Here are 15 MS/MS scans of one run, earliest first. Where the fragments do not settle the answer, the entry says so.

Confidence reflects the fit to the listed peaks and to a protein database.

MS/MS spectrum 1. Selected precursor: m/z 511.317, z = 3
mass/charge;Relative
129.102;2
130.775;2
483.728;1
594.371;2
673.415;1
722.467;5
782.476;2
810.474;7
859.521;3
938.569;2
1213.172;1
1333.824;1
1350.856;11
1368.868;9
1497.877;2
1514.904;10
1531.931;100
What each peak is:
594.371,y4
673.415,b5
722.467,y5
782.476,a6
810.474,b6
859.521,y6
938.569,b7
1333.824,b10-17
1350.856,b10
1531.931,p
First choice: KRKPYHKKRKY, very likely
Order not shown by the fragments: K1-Y5, K8-K10

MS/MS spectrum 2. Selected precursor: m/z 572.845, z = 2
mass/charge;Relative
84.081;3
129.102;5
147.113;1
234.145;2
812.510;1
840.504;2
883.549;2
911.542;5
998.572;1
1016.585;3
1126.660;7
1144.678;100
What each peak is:
84.081,Imm-K-17
129.102,y1-18
147.113,y1
234.145,y2
812.510,a9
840.504,b9
883.549,a10
911.542,b10
998.572,b11
1144.678,p
First choice: RVAKVTGGAASK, very likely
Order not shown by the fragments: R1-A9

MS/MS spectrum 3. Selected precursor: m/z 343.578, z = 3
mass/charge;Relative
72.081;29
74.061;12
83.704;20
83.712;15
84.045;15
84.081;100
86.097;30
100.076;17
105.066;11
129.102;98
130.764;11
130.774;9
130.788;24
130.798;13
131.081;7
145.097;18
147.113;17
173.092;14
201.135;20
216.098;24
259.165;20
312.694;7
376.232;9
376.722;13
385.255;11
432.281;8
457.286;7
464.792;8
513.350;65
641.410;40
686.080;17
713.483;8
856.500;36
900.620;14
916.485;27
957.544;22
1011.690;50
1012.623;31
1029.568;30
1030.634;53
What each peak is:
72.081,Imm-V
74.061,y1^2
84.081,Imm-K-17
86.097,Imm-L/I
129.102,y1-18
147.113,y1
432.281,y4
900.620,y8
First choice: KVLKKATLK, very likely
Order not shown by the fragments: V2-K5, A6-L8
Probably mixed in: ATSQQPLRK, 3+, precursor 343.53. Ions: b2 173.092, y4 513.350, y5 641.410, y7 856.500, y8 957.544

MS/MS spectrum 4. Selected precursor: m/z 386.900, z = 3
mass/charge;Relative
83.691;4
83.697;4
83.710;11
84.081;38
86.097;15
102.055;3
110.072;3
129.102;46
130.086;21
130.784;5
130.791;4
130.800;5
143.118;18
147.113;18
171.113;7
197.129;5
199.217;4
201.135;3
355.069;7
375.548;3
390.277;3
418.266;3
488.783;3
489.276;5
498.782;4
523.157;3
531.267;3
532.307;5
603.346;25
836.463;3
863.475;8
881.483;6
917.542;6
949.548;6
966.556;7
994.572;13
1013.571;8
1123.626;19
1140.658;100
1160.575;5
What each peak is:
84.081,Imm-K-17
86.097,Imm-L/I
102.055,Imm-E
129.102,y1-18
130.086,y1-17
147.113,y1
418.266,y4
532.307,y5
881.483,b8-18
917.542,y8
994.572,b9-18
First choice: QLKKENGTLK, very likely
Order not shown by the fragments: Q1-L2, K3-E5, G7-L9

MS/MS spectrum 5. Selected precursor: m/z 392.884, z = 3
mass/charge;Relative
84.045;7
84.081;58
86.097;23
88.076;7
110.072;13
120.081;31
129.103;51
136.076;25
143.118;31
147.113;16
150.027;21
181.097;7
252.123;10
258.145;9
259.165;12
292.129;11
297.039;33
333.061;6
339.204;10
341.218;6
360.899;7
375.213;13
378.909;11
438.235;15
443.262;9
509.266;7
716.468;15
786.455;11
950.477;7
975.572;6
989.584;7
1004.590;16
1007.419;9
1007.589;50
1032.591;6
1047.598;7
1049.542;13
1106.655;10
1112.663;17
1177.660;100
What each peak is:
84.045,Imm-Q-17
84.081,Imm-K-17
86.097,Imm-L/I
129.103,y1-18
136.076,Imm-Y
147.113,y1
258.145,y2-17
339.204,b3-17
438.235,y3
509.266,y4
First choice: KINPNTAYQK, very likely
Order not shown by the fragments: K1-T6, Y8-Q9

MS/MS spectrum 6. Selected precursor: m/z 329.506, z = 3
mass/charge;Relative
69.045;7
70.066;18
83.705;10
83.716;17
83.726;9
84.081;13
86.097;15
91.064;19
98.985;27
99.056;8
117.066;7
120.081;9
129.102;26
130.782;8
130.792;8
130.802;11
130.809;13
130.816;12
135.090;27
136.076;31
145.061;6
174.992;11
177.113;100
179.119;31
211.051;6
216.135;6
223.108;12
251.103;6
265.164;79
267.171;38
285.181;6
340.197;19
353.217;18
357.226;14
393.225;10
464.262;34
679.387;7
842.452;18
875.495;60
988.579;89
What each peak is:
84.081,Imm-K-17
117.066,a2
120.081,Imm-F
136.076,Imm-Y
145.061,b2
340.197,y6^2
393.225,y3
464.262,y4
679.387,y6
842.452,y7
First choice: GSYSKAFAR, near certain
Order not shown by the fragments: G1-S2, S4-K5, F7-R9

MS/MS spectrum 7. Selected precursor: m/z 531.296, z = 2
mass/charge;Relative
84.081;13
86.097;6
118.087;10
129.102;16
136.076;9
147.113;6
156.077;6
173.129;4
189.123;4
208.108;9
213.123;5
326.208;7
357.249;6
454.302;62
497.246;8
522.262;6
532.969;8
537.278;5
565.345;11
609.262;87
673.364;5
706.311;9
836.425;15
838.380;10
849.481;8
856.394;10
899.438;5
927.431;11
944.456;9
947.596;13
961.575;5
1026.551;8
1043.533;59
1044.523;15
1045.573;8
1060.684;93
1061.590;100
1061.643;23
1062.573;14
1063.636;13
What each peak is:
208.108,b2-18
213.123,y2
497.246,b4
565.345,y5
849.481,b7
1061.590,p
First choice: QPRDPVRPP, likely

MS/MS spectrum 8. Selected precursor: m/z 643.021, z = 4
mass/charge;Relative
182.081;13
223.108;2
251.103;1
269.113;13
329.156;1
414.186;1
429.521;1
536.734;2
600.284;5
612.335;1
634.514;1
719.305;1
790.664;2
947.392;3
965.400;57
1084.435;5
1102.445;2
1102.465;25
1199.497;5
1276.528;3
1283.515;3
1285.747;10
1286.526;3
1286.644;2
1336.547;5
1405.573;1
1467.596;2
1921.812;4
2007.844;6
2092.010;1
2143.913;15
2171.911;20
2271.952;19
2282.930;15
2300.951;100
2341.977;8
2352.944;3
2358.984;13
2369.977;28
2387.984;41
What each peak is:
182.081,y1
251.103,y2-18
269.113,y2
329.156,b3
429.521,b11^3
600.284,b5
947.392,b8-18
965.400,b8
1102.465,b9
1283.515,y11
1467.596,y13
1921.812,b17
2143.913,a19
2171.911,b19
2282.930,b20-18
2300.951,b20
2369.977,b21-18
2387.984,b21
First choice: GRDRDYSDHPSGGSYRDSYESY, very likely
Order not shown by the fragments: G1-D3, R4-D5, Y6-D8, P10-S11, G12-D17, S18-Y19

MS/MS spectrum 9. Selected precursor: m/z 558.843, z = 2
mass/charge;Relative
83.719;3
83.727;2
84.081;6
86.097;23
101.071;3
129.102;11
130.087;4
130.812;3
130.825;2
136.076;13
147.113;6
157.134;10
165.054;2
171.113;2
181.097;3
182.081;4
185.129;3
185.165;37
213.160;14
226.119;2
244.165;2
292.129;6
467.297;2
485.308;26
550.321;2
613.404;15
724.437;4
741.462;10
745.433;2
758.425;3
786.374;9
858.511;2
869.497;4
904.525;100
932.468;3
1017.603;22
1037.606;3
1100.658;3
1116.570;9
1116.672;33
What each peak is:
84.081,Imm-K-17
86.097,Imm-L/I
101.071,Imm-Q
129.102,y1-18
130.087,y1-17
136.076,Imm-Y
147.113,y1
185.165,a2
213.160,b2
226.119,int(PQ)
292.129,int(YQ)
467.297,y4-18
485.308,y4
613.404,y5
724.437,y6-17
741.462,y6
904.525,y7
1017.603,y8
1116.672,p
First choice: VIYQKPQLK, near certain
Order not shown by the fragments: P6-L8

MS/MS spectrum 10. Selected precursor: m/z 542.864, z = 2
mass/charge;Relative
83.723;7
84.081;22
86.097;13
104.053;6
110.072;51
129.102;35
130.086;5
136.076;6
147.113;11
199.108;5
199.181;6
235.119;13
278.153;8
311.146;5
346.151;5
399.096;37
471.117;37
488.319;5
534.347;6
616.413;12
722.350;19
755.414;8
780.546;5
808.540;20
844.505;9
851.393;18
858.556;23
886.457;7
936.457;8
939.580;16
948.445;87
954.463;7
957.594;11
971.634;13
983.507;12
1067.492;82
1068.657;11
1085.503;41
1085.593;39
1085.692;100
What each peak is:
84.081,Imm-K-17
86.097,Imm-L/I
199.181,a2
488.319,y4
534.347,p-17^2
616.413,y5
858.556,y7
971.634,y8
First choice: ILNKKLLSR, very likely
Order not shown by the fragments: N3-K4, L6-R9
Probably mixed in: HPESERISM, 2+, precursor 543.26. Ions: b2 235.119, y6 722.350, y7 851.393, b8 936.457, y8 948.445

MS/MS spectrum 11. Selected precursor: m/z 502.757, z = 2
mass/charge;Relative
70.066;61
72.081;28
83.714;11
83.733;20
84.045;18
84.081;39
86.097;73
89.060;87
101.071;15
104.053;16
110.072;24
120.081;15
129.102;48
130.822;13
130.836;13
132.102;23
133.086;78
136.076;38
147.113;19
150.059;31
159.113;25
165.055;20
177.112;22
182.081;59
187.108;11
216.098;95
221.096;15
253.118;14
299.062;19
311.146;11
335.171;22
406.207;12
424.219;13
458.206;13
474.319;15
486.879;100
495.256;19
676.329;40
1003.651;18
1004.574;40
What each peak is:
70.066,Imm-P
84.045,Imm-Q-17
86.097,Imm-L/I
101.071,Imm-Q
136.076,Imm-Y
182.081,y1
216.098,b2
253.118,y2
424.219,int(PGPTA)
495.256,int(PGPTAA)
676.329,y7
First choice: SQIPGPTAAY, very likely
Order not shown by the fragments: S1-Q2, P4-A8

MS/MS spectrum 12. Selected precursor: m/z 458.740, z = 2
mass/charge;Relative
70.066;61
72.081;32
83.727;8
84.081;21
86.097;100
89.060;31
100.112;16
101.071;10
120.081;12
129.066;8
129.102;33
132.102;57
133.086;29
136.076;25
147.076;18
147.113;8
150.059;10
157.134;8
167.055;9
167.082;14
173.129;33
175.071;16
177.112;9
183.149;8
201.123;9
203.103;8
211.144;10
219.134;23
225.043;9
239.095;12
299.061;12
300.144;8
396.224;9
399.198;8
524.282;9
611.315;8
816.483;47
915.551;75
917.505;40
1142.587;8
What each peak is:
70.066,Imm-P
86.097,Imm-L/I
101.071,Imm-Q
132.102,y1
147.076,a2
175.071,b2
201.123,y2-18
219.134,y2
396.224,int(PLAN)
524.282,int(PLANQ)
611.315,int(PLANQS)
First choice: SSPLANQSL, very likely
Order not shown by the fragments: P3-Q7

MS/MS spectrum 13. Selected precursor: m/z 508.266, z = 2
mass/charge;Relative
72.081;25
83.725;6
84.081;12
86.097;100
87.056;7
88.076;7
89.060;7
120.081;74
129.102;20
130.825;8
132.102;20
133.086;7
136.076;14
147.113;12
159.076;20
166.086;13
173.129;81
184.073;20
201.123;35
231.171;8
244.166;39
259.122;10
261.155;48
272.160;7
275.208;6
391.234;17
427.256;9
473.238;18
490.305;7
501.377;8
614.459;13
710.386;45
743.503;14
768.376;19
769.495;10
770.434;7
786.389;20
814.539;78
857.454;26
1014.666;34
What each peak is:
72.081,Imm-V
84.081,Imm-K-17
120.081,Imm-F
129.102,y1-18
136.076,Imm-Y
147.113,y1
159.076,b2
244.166,y2
391.234,y3
490.305,y4
710.386,y6
857.454,y7
First choice: SAFGYVFPK, near certain
Order not shown by the fragments: S1-A2, G4-Y5
Probably mixed in: SLAEILLKK, 2+, precursor 507.83. Ions: b2 201.123, b3 272.160, y2 275.208, y4 501.377, y5 614.459, y6 743.503, y7 814.539

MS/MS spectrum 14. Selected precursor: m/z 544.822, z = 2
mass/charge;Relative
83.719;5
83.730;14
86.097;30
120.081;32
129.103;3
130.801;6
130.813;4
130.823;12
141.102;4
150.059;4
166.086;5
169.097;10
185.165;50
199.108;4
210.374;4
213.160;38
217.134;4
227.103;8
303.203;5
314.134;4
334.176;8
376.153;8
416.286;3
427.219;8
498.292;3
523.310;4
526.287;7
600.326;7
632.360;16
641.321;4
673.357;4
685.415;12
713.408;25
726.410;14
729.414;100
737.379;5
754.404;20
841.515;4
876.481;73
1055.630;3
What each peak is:
86.097,Imm-L/I
120.081,Imm-F
129.103,y1-18
185.165,a2
213.160,b2
303.203,y3
314.134,int(PSE)
416.286,y4
427.219,int(PSEI)
526.287,int(PSEIV)
632.360,y6
673.357,b6
729.414,y7
876.481,y8
First choice: LVFPSEIVGK, near certain
Order not shown by the fragments: L1-V2, S5-E6, V8-K10

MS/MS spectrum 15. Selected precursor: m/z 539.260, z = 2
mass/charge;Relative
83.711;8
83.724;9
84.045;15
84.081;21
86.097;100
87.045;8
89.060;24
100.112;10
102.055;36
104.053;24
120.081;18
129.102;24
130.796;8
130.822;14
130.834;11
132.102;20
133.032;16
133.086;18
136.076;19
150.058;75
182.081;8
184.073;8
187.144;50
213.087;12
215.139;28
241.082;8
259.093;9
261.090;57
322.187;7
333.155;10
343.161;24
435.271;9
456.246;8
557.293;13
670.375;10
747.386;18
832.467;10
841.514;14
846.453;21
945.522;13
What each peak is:
84.045,Imm-E-18
86.097,Imm-L/I
102.055,Imm-E
104.053,Imm-M
150.058,y1
187.144,a2
215.139,b2
241.082,int(EE-18)
259.093,int(EE)
261.090,y2-18
343.161,int(IDN)
456.246,int(IIDN)
557.293,b5
670.375,b6
First choice: TIIDNIEEM, near certain
Order not shown by the fragments: T1-I2, I3-N5

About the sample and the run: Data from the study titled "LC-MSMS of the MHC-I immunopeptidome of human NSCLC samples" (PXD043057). The sample comes from Homo sapiens. Enzyme field: none; sample not digested. Instrument: orbitrap.